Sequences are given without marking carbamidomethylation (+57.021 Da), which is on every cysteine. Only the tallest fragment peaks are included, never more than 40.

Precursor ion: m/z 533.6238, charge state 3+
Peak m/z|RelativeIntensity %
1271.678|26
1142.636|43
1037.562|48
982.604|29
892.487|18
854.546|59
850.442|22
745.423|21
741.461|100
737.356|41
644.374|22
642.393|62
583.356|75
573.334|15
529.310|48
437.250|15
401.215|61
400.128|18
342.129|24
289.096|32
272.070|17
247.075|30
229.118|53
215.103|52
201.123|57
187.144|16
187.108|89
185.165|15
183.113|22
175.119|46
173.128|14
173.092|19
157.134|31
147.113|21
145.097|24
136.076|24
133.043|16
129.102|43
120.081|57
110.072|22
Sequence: IDVECQIVIKPER
Estimated confidence: confident, 99%
Precursor error: -0.1 ppm; Residues whose order the peaks leave open: I1-D2, P11-E12
Explained peaks: immonium C(cam) 133.043 | y1 175.119 | int DV-CO 187.108 | a2 201.123 | int DV 215.103 | b2 229.118 | int CQ 289.096 | y3 401.215 | y4 529.310 | y5 642.393 | y6 741.461 | y7 854.546 | y8 982.604 | y9 1142.636 | y10 1271.678

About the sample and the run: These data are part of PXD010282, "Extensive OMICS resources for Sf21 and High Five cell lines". Organisms in this study: Spodoptera frugiperda and Trichoplusia ni. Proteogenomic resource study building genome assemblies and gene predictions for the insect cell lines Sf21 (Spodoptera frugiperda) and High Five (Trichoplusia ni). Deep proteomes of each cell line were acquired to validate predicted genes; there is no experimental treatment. Proteins were digested with trypsin. Where isotope peaks gave a fragment's charge, it was converted to its singly charged m/z.